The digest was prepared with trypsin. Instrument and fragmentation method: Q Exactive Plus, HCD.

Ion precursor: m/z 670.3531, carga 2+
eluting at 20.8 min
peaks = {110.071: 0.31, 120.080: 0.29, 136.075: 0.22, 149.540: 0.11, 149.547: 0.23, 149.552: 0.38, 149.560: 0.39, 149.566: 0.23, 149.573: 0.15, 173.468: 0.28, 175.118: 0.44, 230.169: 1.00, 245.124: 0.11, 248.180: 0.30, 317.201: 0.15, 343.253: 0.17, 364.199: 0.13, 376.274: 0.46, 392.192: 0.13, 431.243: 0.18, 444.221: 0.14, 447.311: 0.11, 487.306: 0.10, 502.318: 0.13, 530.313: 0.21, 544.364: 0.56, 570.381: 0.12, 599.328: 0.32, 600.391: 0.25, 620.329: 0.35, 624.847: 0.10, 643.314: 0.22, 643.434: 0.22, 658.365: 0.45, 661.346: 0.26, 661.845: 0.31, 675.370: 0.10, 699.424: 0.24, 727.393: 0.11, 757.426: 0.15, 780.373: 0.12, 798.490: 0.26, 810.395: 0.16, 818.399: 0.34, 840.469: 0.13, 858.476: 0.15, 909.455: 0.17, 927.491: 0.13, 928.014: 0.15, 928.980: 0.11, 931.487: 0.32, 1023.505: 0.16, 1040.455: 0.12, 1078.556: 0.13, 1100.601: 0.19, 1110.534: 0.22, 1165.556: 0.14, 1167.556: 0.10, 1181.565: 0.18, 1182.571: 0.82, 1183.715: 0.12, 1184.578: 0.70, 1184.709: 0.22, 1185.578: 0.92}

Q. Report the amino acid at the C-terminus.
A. Arginine (R)

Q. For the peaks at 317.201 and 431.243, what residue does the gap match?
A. That is a gap of 114.042, so it matches asparagine (N) (residue mass 114.043).

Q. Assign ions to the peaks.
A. [(175.118, "y1 +R"), (810.395, "y6"), (909.455, "y7 +V"), (1023.505, "y8 +N"), (317.201, "b1 +[TMT6plex]-S"), (431.243, "b2 +N"), (530.313, "b3 +V"), (658.365, "b4 +Q"), (818.399, "b5 +C[Carbamidomethyl]"), (931.487, "b6 +L"), (1078.556, "b7 +F"), (245.124, "y2-NH3"), (392.192, "y3-NH3"), (502.318, "a3"), (661.346, "p-H2O^2+"), (661.845, "p-NH3^2+"), (120.080, "immonium F"), (230.169, "tag ion")]

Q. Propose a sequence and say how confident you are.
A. [TMT6plex]-SNVQC[Carbamidomethyl]LFSR
Posterior probability: 0.99

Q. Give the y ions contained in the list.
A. y1, y6, y7 and y8.

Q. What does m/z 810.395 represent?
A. m/z 810.395 is labelled y6, which refers to the last 6 residues (QCLFSR), charge 1+.

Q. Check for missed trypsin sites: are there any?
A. No missed sites.